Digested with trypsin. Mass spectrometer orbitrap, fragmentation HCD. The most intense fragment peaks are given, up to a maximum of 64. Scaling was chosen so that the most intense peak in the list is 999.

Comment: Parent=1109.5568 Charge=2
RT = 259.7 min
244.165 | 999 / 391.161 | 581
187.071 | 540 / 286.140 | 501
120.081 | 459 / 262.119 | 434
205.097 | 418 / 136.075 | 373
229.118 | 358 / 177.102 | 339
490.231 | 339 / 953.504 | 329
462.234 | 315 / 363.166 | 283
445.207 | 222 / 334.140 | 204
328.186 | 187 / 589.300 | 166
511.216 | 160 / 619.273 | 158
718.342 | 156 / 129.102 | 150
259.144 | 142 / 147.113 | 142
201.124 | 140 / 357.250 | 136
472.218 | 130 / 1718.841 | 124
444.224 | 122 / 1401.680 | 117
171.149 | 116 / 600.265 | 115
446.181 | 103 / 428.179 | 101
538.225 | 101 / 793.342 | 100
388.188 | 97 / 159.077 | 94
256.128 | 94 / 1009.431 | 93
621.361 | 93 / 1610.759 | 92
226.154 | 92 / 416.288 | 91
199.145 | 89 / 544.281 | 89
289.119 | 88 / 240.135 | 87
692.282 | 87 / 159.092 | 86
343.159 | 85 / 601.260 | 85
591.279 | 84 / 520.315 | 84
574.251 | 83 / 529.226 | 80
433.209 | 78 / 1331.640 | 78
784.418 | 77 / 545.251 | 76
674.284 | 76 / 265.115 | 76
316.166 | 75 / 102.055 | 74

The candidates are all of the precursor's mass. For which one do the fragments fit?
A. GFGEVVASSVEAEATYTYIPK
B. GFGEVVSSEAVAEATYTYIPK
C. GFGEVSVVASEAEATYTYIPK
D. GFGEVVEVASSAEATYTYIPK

Final answer: D, GFGEVVEVASSAEATYTYIPK. Count the b and y ions that match: 11 for A, 11 for B, 10 for C and 13 for D.

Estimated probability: 99%
What each peak is:
* 102.055 = imm E
* 120.081 = imm F
* 129.102 = y1-18
* 136.075 = imm Y
* 147.113 = y1
* 159.077 = internal-AS
* 171.149 = internal-VV-28
* 177.102 = a2
* 187.071 = internal-GE
* 199.145 = internal-VV
* 201.124 = internal-EV-28
* 205.097 = b2
* 226.154 = y2-18
* 229.118 = internal-EV
* 244.165 = y2
* 262.119 = b3
* 286.140 = internal-GEV
* 328.186 = internal-EVV
* 334.140 = internal-FGE
* 357.250 = y3
* 363.166 = a4
* 391.161 = b4
* 428.179 = internal-YTY
* 433.209 = internal-FGEV
* 462.234 = a5
* 472.218 = b5-18
* 490.231 = b5
* 520.315 = y4
* 529.226 = internal-TYTY
* 589.300 = b6
* 621.361 = y5
* 718.342 = b7
* 784.418 = y6
* 1401.680 = y13